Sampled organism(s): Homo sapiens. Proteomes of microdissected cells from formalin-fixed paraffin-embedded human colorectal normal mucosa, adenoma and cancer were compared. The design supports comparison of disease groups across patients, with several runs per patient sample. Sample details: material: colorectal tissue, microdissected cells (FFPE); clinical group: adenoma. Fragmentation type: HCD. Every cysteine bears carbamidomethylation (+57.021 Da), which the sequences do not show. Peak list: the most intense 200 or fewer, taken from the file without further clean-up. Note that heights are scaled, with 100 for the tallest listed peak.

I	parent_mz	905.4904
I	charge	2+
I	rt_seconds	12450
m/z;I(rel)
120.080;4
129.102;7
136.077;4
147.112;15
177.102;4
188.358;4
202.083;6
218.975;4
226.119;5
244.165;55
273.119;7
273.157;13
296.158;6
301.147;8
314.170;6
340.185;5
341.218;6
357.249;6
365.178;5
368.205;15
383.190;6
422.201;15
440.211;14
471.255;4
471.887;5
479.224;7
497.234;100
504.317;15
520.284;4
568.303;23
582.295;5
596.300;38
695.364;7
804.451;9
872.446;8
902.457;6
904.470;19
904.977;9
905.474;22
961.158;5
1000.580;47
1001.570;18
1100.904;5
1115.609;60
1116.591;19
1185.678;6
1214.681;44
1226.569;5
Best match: [Gln->pyro-Glu]-QIASGGVVDPVNSVFLPK
How sure: almost certain
Competing matches: none close
Molecular formula: C83H132N20O25
Monoisotopic mass: 1808.9672 Da
Mass error: -0.6 ppm
Intensity explained: 72%
Cleavages seen: 12 of 17
From protein: Desmoplakin (DSP, P15924)
Residues: 2128-2145
Fragment matches: 147.112 [y1], 244.165 [y2], 357.249 [y3], 504.317 [y4], 804.451 [y7], 1000.580 [y9], 1115.609 [y10], 1214.681 [y11], 296.158 [b3], 383.190 [b4], 440.211 [b5], 497.234 [b6], 596.300 [b7], 695.364 [b8], 129.102 [y1-H2O], 365.178 [b4-H2O], 422.201 [b5-H2O], 479.224 [b6-H2O], 568.303 [a7], 202.083 [int(NS)], 273.119 [int(ASGG)], 301.147 [int(VNS)], 314.170 [int(VVD)], 120.080 [immonium F]